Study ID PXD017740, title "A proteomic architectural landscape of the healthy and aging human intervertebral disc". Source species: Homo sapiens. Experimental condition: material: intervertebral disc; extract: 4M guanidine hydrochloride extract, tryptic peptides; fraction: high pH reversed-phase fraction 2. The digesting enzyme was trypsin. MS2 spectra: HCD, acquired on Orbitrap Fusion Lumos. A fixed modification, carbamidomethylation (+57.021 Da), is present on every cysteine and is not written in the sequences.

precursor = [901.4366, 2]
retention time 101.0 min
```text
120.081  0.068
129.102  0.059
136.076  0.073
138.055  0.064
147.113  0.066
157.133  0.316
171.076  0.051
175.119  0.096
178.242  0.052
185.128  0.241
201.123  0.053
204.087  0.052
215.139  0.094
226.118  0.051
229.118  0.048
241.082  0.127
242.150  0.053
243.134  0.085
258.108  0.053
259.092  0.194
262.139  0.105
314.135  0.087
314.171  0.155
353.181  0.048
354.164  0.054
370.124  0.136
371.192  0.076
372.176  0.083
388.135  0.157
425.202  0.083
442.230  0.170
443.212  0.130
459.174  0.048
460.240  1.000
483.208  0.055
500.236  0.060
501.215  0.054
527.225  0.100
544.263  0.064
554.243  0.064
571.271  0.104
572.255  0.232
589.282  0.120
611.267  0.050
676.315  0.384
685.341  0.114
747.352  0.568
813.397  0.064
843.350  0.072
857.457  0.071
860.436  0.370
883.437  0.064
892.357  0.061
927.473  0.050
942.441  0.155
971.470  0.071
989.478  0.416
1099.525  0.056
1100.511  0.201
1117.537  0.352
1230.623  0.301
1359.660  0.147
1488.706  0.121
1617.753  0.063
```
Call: AIEEELQEIASEPTN(+0.98)K (0.99)
Mods: deamidation on N15
Chemical formula: C76H124N18O32
Explained intensity: 87%
Protein's organism: Homo sapiens
Observed mass: 1800.859 Da
Residues whose order the peaks leave open: A1-I2, P13-T14
Matched peaks: 147.113 [y(1)], 262.139 [y(2)], 460.240 [y(4)], 589.282 [y(5)], 676.315 [y(6)], 747.352 [y(7)], 860.436 [y(8)], 989.478 [y(9)], 1117.537 [y(10)], 1230.623 [y(11)], 1359.660 [y(12)], 1488.706 [y(13)], 1617.753 [y(14)], 185.128 [b(2)], 314.171 [b(3)], 443.212 [b(4)], 572.255 [b(5)], 685.341 [b(6)], 813.397 [b(7)], 942.441 [b(8)], 129.102 [y(1)-H2O], 442.230 [y(4)-H2O], 571.271 [y(5)-H2O], 971.470 [y(9)-H2O], 1099.525 [y(10)-H2O], 1100.511 [y(10)-NH3], 425.202 [b(4)-H2O], 554.243 [b(5)-H2O], 157.133 [a(2)], 544.263 [a(5)], 215.139 [internal IE-CO], 241.082 [internal EE-H2O], 242.150 [internal LQ], 243.134 [internal IE], 258.108 [internal QE], 259.092 [internal EE], 314.135 [internal SEP], 353.181 [internal ELQ-H2O], 354.164 [internal IEE-H2O], 370.124 [internal EEE-H2O], 371.192 [internal ELQ], 372.176 [internal IEE], 388.135 [internal EEE], 500.236 [internal EELQ], 501.215 [internal IEEE]